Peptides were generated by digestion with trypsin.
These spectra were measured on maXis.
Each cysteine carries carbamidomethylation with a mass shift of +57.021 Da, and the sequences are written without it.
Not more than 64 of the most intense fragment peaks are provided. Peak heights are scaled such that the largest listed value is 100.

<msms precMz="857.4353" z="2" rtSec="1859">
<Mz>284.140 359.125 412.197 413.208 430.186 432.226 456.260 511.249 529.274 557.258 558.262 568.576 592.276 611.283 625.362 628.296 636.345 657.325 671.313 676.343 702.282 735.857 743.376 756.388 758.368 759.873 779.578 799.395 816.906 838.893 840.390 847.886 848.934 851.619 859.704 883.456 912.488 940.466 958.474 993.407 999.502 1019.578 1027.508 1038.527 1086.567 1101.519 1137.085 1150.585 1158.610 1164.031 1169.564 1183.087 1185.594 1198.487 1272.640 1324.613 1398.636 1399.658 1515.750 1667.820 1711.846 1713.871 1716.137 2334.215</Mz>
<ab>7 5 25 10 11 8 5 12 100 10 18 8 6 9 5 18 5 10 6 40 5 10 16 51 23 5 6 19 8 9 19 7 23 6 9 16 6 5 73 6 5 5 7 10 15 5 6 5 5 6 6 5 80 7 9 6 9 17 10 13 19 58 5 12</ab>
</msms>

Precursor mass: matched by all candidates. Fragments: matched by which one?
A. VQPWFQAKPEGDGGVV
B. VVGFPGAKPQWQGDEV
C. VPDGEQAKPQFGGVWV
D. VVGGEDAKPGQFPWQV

Answer: D

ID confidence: near certain
Assigned peaks:
- 284.140: int. PW
- 412.197: int. PWQ
- 432.226: y3
- 511.249: b11-NH3++
- 529.274: y4
- 557.258: b6
- 628.296: b7
- 676.343: y5
- 756.388: b8
- 758.368: y14++
- 799.395: y15-NH3++
- 848.934: p-NH3++
- 958.474: y8
- 1038.527: b11
- 1086.567: y9
- 1185.594: b12
- 1272.640: y11
- 1515.750: y14
- 1713.871: p